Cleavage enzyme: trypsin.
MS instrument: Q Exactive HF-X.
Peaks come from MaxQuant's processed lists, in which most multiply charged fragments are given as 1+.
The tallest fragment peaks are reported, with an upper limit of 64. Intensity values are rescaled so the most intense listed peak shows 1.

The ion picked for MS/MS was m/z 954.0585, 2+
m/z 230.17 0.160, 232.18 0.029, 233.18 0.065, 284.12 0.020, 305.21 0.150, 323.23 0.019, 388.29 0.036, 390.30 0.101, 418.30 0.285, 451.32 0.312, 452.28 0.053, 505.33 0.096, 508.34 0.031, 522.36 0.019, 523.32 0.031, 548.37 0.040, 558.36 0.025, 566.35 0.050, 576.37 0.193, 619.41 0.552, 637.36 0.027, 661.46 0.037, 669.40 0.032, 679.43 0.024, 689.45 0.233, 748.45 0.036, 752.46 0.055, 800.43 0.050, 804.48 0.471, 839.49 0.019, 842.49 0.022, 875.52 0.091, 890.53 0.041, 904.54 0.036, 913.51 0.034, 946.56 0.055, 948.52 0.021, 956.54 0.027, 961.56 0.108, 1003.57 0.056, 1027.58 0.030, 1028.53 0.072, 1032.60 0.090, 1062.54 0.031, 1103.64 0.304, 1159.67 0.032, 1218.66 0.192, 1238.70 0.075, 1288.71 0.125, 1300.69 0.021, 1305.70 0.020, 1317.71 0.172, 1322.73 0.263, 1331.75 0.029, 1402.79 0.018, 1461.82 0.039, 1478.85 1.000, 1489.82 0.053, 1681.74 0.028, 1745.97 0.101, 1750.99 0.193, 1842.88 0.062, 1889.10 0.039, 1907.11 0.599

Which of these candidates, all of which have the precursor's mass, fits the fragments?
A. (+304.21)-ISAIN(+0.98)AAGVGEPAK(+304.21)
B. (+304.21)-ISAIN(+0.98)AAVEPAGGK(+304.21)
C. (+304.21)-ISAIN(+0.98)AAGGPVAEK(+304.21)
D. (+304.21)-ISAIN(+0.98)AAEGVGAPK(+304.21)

A, which is (+304.21)-ISAIN(+0.98)AAGVGEPAK(+304.21). Matches (b and y ions) = 22 for A, 16 for B, 17 for C and 18 for D.

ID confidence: confident
Fragment matches:
284.12 → internal GEP
305.21 → whole tag
390.30 → a1
418.30 → b1
451.32 → y1
505.33 → b2
522.36 → y2
548.37 → a3
558.36 → b3-H2O
576.37 → b3
619.41 → y3
661.46 → a4
689.45 → b4
748.45 → y4
804.48 → b5
875.52 → b6
904.54 → y6
946.56 → b7
961.56 → y7
1003.57 → b8
1032.60 → y8
1103.64 → y9
1159.67 → b10
1218.66 → y10
1288.71 → b11
1331.75 → y11
1402.79 → y12
1489.82 → y13
1907.11 → p